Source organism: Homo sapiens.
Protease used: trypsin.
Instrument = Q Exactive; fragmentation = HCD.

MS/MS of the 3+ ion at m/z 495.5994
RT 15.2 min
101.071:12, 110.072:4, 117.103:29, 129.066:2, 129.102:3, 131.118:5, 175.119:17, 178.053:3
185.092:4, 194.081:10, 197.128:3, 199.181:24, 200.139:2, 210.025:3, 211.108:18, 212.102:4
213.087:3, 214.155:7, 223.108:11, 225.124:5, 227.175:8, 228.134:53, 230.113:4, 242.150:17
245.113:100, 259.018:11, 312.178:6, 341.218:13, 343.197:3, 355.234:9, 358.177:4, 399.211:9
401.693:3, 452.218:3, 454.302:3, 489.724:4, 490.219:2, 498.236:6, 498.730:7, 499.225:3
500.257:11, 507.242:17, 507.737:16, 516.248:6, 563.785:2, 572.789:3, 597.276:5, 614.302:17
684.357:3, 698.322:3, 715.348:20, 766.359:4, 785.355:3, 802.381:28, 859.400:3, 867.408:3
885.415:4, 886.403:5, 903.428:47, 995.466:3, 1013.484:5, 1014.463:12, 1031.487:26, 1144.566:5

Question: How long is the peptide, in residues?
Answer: 13 residues long.

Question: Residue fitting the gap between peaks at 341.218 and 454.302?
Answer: The match is leucine or isoleucine (L/I): gap 113.084, residue mass 113.084.

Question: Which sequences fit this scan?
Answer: VQIIQTSTNTSHR - near certain, 99%

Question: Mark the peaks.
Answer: 101.071 immonium Q, 110.072 immonium H, 175.119 y1, 199.181 int II-CO, 200.139 a2, 211.108 b2-NH3, 212.102 int QT-H2O, 214.155 int QI-CO, 227.175 int II, 228.134 b2, 230.113 int QT, 242.150 int QI, 312.178 y2, 341.218 b3, 343.197 int IQT, 355.234 int QII, 358.177 y6²⁺, 399.211 y3, 401.693 y7²⁺, 452.218 y8²⁺, 454.302 b4, 500.257 y4, 507.242 y9-H2O²⁺, 507.737 y9-NH3²⁺, 516.248 y9²⁺, 563.785 y10-H2O²⁺, 572.789 y10²⁺, 597.276 y5-NH3, 614.302 y5, 684.357 y12-H2O²⁺, 698.322 y6-NH3, 715.348 y6, 785.355 y7-NH3, 802.381 y7, 885.415 y8-H2O, 886.403 y8-NH3, 903.428 y8, 1013.484 y9-H2O, 1014.463 y9-NH3, 1031.487 y9, 1144.566 y10

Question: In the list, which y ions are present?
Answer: y1, y2, y3, y4, y5, y6, y7, y8, y9 and y10.